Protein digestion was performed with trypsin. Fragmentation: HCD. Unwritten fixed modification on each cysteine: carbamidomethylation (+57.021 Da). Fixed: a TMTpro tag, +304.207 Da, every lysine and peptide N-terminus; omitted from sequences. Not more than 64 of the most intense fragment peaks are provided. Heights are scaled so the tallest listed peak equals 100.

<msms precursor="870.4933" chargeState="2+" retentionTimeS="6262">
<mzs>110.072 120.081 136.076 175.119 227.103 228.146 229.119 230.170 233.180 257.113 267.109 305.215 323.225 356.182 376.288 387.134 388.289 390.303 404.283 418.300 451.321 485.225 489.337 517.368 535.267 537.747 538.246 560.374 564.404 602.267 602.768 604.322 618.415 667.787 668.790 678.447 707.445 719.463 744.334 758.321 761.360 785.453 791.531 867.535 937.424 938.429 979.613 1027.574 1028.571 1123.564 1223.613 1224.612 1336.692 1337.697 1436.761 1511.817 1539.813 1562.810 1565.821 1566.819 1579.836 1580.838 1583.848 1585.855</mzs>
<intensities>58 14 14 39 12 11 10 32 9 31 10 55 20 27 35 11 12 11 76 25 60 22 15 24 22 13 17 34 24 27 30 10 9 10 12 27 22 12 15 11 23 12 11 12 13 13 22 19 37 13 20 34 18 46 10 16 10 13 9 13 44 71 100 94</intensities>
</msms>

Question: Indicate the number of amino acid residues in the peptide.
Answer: A total of 12 residues.

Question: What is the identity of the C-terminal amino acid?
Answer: Arginine, written R.

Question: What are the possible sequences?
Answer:
1. VITTFLPECSLR - 0.99

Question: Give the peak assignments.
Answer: y1 175.119, y4 535.267, y6 761.360, y10 1223.613, y11 1336.692, b1 404.283, b2 517.368, b3 618.415, b4 719.463, b6 979.613, y6-17 744.334, a1 376.288, internal PEC 387.134, immonium F 120.081, intact tag 305.215

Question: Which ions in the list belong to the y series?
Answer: y1, y4, y6, y10 and y11.

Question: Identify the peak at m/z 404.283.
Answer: The signal at m/z 404.283 is annotated b1: the first residue (V), charge 1+.